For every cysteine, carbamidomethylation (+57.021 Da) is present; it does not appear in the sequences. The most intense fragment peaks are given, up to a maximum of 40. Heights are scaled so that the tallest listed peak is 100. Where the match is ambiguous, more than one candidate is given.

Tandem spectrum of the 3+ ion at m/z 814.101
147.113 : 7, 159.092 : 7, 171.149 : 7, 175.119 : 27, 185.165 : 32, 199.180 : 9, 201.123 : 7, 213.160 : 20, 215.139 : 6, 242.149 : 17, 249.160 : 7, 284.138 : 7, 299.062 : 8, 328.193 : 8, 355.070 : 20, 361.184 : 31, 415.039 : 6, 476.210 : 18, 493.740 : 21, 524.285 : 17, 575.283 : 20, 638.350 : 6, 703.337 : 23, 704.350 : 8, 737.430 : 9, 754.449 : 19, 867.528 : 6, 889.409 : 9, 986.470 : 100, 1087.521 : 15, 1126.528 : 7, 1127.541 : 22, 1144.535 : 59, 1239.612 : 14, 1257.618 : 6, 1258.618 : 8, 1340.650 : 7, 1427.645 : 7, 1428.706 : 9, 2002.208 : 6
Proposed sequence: IVGGNLTVLQSTLGTPWQVDADR (almost certain)
Modified residues: none
Molecular formula: C107H174N30O35
Monoisotopic mass: 2439.2758 Da
Matched intensity: 78%
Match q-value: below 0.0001
Source protein: LD-carboxypeptidase (B9G79_09335, A0A1Z3N8F7)
Precursor neutral mass: 2439.281 Da
Order not fixed by the main ion series: I1-V2, G3-V8, Q10-T12, A21-D22
Peak annotations: 986.47 -> y8, 1144.54 -> y10, 185.17 -> a2, 361.18 -> y3, 175.12 -> y1, 703.34 -> y6, 493.74 -> y8^2, 213.16 -> b2, 575.28 -> y5, 754.45 -> b8, 476.21 -> y4, 242.15 -> int(LQ), 1087.52 -> y9, 1239.61 -> y11-18, 889.41 -> y7, 737.43 -> b8-17, 1258.62 -> y11+i, 1126.53 -> y10-18, 201.12 -> int(TV), 284.14 -> int(PW), 1340.65 -> y12-18, 159.09 -> immonium W, 867.53 -> b9, 638.35 -> b7-17, 1257.62 -> y11, 215.14 -> int(LT)

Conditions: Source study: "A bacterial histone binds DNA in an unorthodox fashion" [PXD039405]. Experimental condition: organism: Bdellovibrio bacteriovorus; material: cells; extract: whole cell extract; method: Q Exactive, HCD, 120 min gradient. The protease here was trypsin. Fragmentation: HCD.